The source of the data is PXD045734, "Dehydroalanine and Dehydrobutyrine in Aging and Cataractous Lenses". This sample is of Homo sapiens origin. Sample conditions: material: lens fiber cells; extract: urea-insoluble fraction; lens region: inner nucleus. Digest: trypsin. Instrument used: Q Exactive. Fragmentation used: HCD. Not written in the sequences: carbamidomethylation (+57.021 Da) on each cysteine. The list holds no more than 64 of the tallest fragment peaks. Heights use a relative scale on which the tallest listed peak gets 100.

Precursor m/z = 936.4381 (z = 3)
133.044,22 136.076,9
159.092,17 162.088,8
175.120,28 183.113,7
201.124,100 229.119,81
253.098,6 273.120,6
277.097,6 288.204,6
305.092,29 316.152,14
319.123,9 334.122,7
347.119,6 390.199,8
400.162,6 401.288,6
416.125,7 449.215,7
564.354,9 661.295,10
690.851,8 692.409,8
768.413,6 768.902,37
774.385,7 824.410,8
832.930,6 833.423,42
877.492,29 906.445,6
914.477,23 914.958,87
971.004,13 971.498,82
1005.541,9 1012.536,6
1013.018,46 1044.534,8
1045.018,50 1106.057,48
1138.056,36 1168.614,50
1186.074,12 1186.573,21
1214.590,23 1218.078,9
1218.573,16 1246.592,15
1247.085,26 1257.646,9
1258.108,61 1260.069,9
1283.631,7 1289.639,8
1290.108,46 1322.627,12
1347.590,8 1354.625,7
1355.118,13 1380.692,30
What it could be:
* VESGCWM[+15.9949]LYERPN[+0.9840]YQGQQYLLR: 98%
Modified residues: oxidation on M7 and deamidation on N13
Molecular formula: C124H183N33O38S2
Theoretical neutral mass: 2806.2843 Da
Matched intensity: 88%
Protein's organism: Homo sapiens
Observed mass: 2806.292 Da
Residues whose order the peaks leave open: G16-Q17
Fragment annotation:
- 133.044: imm C(cam)
- 136.076: imm Y
- 159.092: imm W
- 175.120: y1
- 201.124: a2
- 229.119: b2
- 288.204: y2
- 305.092: internal SGC
- 316.152: b3
- 319.123: internal CW-CO
- 334.122: internal WM[+15.9949]
- 347.119: internal CW
- 401.288: y3
- 449.215: internal YER
- 564.354: y4
- 690.851: y11(2+)
- 692.409: y5
- 768.902: y12(2+)
- 824.410: y13-H2O(2+)
- 833.423: y13(2+)
- 877.492: y7
- 906.445: y14-NH3(2+)
- 914.958: y14(2+)
- 971.498: y15(2+)
- 1005.541: y8
- 1013.018: y16-CH4SO(2+)
- 1045.018: y16(2+)
- 1106.057: y17-CH4SO(2+)
- 1138.056: y17(2+)
- 1168.614: y9
- 1186.074: y18-CH4SO(2+)
- 1186.573: y18-CH4SO(2+) M+1
- 1214.590: y19-CH4SO(2+)
- 1218.078: y18(2+)
- 1218.573: y18(2+) M+1
- 1246.592: y19(2+)
- 1247.085: y19(2+) M+1
- 1258.108: y20-CH4SO(2+)
- 1283.631: y10
- 1290.108: y20(2+)
- 1322.627: y21-CH4SO(2+)
- 1354.625: y21(2+)
- 1355.118: y21(2+) M+1
- 1380.692: y11